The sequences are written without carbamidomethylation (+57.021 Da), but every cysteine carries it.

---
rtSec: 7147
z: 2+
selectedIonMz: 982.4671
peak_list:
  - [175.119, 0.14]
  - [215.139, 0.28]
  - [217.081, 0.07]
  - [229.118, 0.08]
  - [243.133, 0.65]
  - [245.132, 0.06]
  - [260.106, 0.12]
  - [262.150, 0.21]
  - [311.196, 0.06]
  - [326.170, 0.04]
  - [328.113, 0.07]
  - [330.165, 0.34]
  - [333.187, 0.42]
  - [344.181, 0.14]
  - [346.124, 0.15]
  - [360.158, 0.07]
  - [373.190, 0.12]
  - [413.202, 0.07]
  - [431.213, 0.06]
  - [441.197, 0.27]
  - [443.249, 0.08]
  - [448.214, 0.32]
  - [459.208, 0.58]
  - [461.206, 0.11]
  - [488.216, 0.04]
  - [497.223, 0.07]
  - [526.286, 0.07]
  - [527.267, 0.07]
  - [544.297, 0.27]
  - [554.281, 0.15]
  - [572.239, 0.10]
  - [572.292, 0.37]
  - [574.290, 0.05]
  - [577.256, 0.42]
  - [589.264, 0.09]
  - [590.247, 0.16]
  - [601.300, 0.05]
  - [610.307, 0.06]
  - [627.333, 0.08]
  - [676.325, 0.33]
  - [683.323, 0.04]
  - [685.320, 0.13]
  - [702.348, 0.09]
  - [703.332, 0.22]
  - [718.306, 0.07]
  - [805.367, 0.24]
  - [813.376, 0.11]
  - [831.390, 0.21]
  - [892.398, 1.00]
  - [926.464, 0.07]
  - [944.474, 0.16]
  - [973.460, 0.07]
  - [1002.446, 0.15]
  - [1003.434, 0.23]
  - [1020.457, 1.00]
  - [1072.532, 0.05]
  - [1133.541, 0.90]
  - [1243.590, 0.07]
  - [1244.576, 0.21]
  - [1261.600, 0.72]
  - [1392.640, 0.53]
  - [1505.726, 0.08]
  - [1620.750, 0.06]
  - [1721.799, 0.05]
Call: LETDLMQLQSEVEDASR (secure, 99%)
Mods: none | Monoisotopic mass: 1962.9204 Da | Precursor error: -0.4 ppm | Protein match: Myosin-3 (MYH3, P11055) | Position in protein: 1731-1747 | Taxon: Homo sapiens | Residues the ladder does not order: L1-E2
Ions assigned:
m/z 175.119: y1
m/z 262.150: y2
m/z 333.187: y3
m/z 448.214: y4
m/z 577.256: y5
m/z 676.325: y6
m/z 805.367: y7
m/z 892.398: y8
m/z 1020.457: y9
m/z 1133.541: y10
m/z 1261.600: y11
m/z 1392.640: y12
m/z 1505.726: y13
m/z 1620.750: y14
m/z 1721.799: y15
m/z 243.133: b2
m/z 344.181: b3
m/z 459.208: b4
m/z 572.292: b5
m/z 703.332: b6
m/z 831.390: b7
m/z 944.474: b8
m/z 1072.532: b9
m/z 1002.446: y9-H2O
m/z 1003.434: y9-NH3
m/z 1243.590: y11-H2O
m/z 1244.576: y11-NH3
m/z 326.170: b3-H2O
m/z 441.197: b4-H2O
m/z 554.281: b5-H2O
m/z 685.320: b6-H2O
m/z 813.376: b7-H2O
m/z 926.464: b8-H2O
m/z 215.139: a2
m/z 431.213: a4
m/z 544.297: a5
m/z 973.460: precursor-H2O^2
m/z 217.081: internal-TD
m/z 229.118: internal-DL
m/z 245.132: internal-LM
m/z 260.106: internal-MQ
m/z 328.113: internal-ETD-H2O
m/z 330.165: internal-TDL
m/z 346.124: internal-ETD
m/z 360.158: internal-DLM
m/z 373.190: internal-LMQ
m/z 461.206: internal-TDLM
m/z 488.216: internal-DLMQ

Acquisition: The analysed material came from Homo sapiens. Recorded for this sample: method: strong cation exchange fractionation; extract: strong cation exchange peptide fraction; fraction: SCX fraction 3. The enzyme used for digestion was trypsin. Fragmentation by HCD.